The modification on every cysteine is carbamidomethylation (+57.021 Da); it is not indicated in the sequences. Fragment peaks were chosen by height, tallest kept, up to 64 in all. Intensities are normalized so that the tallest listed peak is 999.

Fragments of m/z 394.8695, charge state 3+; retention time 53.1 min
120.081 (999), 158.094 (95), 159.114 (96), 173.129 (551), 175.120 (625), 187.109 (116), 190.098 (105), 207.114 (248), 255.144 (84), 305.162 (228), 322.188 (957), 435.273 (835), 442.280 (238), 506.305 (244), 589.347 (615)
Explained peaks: 175.120 (y1), 322.188 (y2), 435.273 (y3), 506.305 (y4), 187.109 (b2), 158.094 (y1-NH3), 305.162 (y2-NH3), 159.114 (a2), 120.081 (immonium F)
Best hit: VSFDNNALFR
Confidence: high, 99%
Chemical formula: C53H79N15O16
Calculated monoisotopic mass: 1181.5829 Da
Precursor mass error: +3.2 ppm
Share of listed intensity explained: 69%
Protein's organism: Brucella abortus
Residues the ladder does not order: V1-S2, F3-N6

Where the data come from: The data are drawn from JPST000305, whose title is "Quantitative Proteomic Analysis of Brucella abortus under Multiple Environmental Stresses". The specimen is from Brucella abortus. Recorded for this sample: strain: 104-M; material: cells. The protein sample was treated with trypsin for digestion. MS instrument: Q Exactive.